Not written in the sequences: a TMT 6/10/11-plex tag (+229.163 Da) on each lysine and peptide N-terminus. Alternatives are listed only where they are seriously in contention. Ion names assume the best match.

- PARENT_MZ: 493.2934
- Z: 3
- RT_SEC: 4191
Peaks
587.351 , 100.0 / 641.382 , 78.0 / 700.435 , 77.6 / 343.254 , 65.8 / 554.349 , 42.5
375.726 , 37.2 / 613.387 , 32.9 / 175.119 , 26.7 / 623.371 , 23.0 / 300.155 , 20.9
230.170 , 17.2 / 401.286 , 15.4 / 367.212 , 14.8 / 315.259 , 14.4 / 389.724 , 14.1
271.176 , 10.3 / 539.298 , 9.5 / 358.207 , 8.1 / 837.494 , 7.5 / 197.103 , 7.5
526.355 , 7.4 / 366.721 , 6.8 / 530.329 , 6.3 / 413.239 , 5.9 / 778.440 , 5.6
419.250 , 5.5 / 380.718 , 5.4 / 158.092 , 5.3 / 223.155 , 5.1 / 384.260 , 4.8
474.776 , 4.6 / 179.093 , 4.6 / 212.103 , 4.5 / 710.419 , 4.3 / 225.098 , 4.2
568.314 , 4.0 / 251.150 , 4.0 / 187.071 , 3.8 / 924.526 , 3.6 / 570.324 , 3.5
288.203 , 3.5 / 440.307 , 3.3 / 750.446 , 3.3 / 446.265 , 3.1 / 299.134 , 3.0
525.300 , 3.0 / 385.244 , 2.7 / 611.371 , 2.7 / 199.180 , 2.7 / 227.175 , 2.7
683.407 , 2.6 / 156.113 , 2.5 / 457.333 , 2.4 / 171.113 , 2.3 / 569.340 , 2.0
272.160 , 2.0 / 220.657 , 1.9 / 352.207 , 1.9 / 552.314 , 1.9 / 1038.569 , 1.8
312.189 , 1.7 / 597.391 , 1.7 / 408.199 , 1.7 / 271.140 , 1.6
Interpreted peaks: {"175.119": "y1", "288.203": "y2", "401.286": "y3", "530.329": "y4", "587.351": "y5", "700.435": "y6", "837.494": "y7", "419.250": "y7²⁺", "924.526": "y8", "1038.569": "y9", "568.314": "y10²⁺", "343.254": "b1", "440.307": "b2", "554.349": "b3", "641.382": "b4", "778.440": "b5", "389.724": "b5²⁺", "446.265": "b6²⁺", "474.776": "b7²⁺", "539.298": "b8²⁺", "158.092": "y1-NH3", "271.176": "y2-NH3", "384.260": "y3-NH3", "569.340": "y5-H2O", "570.324": "y5-NH3", "683.407": "y6-NH3", "623.371": "b4-H2O", "380.718": "b5-H2O²⁺", "315.259": "a1", "526.355": "a3", "613.387": "a4", "750.446": "a5", "171.113": "internal LG", "187.071": "internal GE", "197.103": "internal SH-CO", "199.180": "internal LL-CO", "212.103": "internal PN", "223.155": "internal HL-CO", "225.098": "internal SH", "227.175": "internal LL", "251.150": "internal HL", "299.134": "internal PNS", "300.155": "internal LGE", "413.239": "internal LGEL", "230.170": "intact tag"}
Proposed peptide: LPNSHLGELLR - 99%
PTMs: only the fixed ones | Monoisotopic mass: 1476.8616 Da | Cleavages seen: 10 of 10 | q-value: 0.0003 | Source protein: OCIA domain-containing protein 1 (asrij, Q9W1X9) | Position in protein: 103-113 | Order taken from the database: none

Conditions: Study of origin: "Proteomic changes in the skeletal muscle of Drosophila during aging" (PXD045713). Sample: Drosophila melanogaster. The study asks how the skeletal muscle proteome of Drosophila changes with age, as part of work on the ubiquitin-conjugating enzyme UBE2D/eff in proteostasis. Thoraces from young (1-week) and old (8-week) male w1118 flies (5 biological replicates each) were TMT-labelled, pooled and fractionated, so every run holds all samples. Proteolysis was carried out with trypsin. Instrument used: Orbitrap Fusion. Fragmentation used: HCD.